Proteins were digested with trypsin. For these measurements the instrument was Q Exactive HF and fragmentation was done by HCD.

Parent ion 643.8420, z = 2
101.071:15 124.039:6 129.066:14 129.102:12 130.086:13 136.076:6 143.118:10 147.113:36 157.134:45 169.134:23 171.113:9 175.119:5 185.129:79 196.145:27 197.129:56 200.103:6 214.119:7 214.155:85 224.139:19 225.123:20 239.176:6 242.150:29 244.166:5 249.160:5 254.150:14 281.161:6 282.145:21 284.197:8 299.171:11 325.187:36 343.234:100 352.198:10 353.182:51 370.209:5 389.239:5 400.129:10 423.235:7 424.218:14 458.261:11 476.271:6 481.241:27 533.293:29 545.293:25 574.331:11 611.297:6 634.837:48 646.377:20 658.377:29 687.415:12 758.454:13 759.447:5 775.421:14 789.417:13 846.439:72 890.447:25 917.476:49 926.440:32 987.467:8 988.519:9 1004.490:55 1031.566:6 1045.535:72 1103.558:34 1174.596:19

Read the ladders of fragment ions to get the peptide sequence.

Given a precursor m/z of 643.8420 and a charge of 2+, the neutral mass equals 1285.669 Da.

Series: y; read from: C-terminus; start: water plus a proton (19.018):
y1 147.113: +128.095 = K
y3 343.234: +196.121 = tentatively P + V, order unknown
y4 458.261: +115.027 = D
y5 545.293: +87.032 = S
y6 658.377: +113.084 = L/I
y7 789.417: +131.040 = M
y8 846.439: +57.022 = G
y9 917.476: +71.037 = A
y10 988.519: +71.043 = A
y11 1045.535: +57.016 = G
Last y ion to whole peptide (MH+): 241.14 = tentatively L/I + Q, order unknown

Starting from a proton (1.007), the b series reads from the N-terminus:
b2 242.150: +241.143 = tentatively L/I + Q, order unknown
b3 299.171: +57.021 = G
b4 370.209: +71.038 = A

So far the sequence reads [241.143]GAAGMLSD[196.121]K, with masses in place of the unread parts. Leu and Ile weigh the same, so both are written L.

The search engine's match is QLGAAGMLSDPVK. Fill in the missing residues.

The gap of 241.143 is QL, calculated 241.143.
The gap of 196.121 is PV, calculated 196.121.
Whole peptide: calculated 1285.670 Da, measured 1285.669.

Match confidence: 0.99
Fragment ions: 147.113: y1; 343.234: y3; 458.261: y4; 545.293: y5; 658.377: y6; 789.417: y7; 846.439: y8; 917.476: y9; 988.519: y10; 1045.535: y11; 242.150: b2; 299.171: b3; 370.209: b4; 129.102: y1-H2O; 130.086: y1-NH3; 224.139: b2-H2O; 225.123: b2-NH3; 281.161: b3-H2O; 282.145: b3-NH3; 352.198: b4-H2O; 353.182: b4-NH3; 423.235: b5-H2O; 424.218: b5-NH3; 481.241: b6-NH3; 611.297: b7-H2O; 926.440: b10-H2O; 101.071: a1; 214.155: a2; 634.837: p-H2O(2+); 129.066: internal-GA; 143.118: internal-LG-CO; 169.134: internal-PV-CO; 171.113: internal-LG; 197.129: internal-PV; 200.103: internal-GAA